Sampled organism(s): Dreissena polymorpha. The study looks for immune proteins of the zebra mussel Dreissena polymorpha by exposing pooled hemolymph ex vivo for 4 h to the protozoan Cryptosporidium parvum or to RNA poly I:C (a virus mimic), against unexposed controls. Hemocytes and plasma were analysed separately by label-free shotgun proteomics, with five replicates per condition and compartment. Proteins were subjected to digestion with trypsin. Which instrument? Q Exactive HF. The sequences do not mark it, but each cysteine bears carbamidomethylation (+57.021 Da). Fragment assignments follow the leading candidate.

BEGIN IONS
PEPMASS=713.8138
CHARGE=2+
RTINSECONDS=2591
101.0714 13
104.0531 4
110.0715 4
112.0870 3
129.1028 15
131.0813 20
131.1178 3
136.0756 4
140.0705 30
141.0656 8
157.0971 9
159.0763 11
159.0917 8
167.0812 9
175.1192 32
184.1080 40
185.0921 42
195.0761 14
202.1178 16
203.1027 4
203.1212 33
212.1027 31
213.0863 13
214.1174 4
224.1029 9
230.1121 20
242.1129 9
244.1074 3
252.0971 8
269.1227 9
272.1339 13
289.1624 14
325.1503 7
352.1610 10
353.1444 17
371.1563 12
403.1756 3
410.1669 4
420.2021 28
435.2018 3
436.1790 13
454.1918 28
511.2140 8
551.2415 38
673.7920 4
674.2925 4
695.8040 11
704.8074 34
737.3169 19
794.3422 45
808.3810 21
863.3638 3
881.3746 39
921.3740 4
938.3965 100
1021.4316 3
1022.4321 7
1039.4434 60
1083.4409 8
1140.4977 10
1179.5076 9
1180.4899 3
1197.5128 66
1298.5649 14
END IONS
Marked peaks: 101.07 [a1], 104.05 [Imm-M], 112.09 [Imm-R-NH3], 131.08 [internal-TG-CO], 141.07 [internal-TG-H2O], 159.08 [internal-TG], 159.09 [Imm-W], 175.12 [y1], 185.09 [internal-TT-H2O], 202.12 [a2], 203.10 [internal-TT], 212.10 [b2-H2O], 213.09 [b2-NH3], 230.11 [b2], 244.11 [internal-GW], 269.12 [b3-H2O], 272.13 [y2-NH3], 289.16 [y2], 371.16 [b4-NH3], 403.18 [y3-NH3], 420.20 [y3], 551.24 [y4], 704.81 [parent-H2O²⁺], 737.32 [y5], 794.34 [y6], 863.36 [y7-H2O], 881.37 [y7], 921.37 [y8-NH3], 938.40 [y8], 1021.43 [y9-H2O], 1039.44 [y9], 1140.50 [y10], 1179.51 [y11-H2O], 1180.49 [y11-NH3], 1197.51 [y11], 1298.56 [y12]
Suggested sequence: QTGTTGSGWMMNR (0.99)
Formula: C57H91N19O20S2
Calculated mass: 1425.6129 Da
Backbone bonds with an ion: 12 of 12
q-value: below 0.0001
Protein match: Ras GTPase-activating-like protein IQGAP1 (DPMN_106592, A0A9D4K591)